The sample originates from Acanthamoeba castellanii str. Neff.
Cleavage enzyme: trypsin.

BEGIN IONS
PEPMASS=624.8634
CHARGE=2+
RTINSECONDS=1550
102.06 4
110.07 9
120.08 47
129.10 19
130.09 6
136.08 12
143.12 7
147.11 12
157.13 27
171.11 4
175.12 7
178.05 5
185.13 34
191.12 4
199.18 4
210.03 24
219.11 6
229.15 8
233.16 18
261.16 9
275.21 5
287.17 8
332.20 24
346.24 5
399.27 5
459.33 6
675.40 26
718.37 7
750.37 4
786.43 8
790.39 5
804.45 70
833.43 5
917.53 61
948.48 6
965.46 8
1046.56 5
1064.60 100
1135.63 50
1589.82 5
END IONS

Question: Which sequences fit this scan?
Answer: IAFLESELAKK
Confidence: confident

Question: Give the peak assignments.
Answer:
102.06  E immonium
120.08  F immonium
129.10  y1-18
130.09  y1-17
147.11  y1
157.13  a2
185.13  b2
191.12  int. AF-28
219.11  int. AF
233.16  int. FL-28
261.16  int. FL
275.21  y2
332.20  b3
346.24  y3
459.33  y4
675.40  y6
786.43  y7-18
804.45  y7
917.53  y8
1064.60  y9
1135.63  y10